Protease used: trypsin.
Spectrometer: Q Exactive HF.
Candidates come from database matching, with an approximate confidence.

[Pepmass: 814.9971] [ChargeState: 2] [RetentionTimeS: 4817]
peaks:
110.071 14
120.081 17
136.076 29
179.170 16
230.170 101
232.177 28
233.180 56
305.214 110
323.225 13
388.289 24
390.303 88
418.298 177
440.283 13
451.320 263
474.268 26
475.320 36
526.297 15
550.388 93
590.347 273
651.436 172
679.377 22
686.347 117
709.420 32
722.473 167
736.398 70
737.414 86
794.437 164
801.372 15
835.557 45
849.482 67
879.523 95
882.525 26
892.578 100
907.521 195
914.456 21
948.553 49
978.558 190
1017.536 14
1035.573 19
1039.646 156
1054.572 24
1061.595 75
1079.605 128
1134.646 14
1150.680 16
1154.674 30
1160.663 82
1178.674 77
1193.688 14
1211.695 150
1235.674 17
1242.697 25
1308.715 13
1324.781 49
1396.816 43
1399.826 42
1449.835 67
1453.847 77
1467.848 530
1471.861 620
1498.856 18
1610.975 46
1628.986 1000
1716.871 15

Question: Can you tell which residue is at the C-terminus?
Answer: Residue: lysine (K).

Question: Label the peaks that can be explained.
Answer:
1628.986 precursor
590.347 b3
451.320 y1
907.521 b6
978.558 b7
418.298 b1
651.436 y3
722.473 y4
794.437 b5
1039.646 y7
1211.695 y9
1079.605 b8
305.214 tag ion
892.578 y6
879.523 a6
550.388 y2
390.303 a1
737.414 b4
1160.663 b9-H2O
1178.674 b9
1061.595 b8-H2O
835.557 y5
475.320 b2
709.420 a4
1154.674 y8
120.081 Imm-F
1150.680 a9
1193.688 y9-H2O

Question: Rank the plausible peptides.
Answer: (tmtpro)-IGDFGLATVK(tmtpro), probability 99%

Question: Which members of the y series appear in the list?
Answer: y1, y2, y3, y4, y5, y6, y7, y8 and y9.

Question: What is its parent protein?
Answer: Serine/threonine-protein kinase A-Raf (Araf, P14056), residues 443 to 452 (not unique: other genes encoding it, 3).

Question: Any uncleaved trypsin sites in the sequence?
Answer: No site was missed.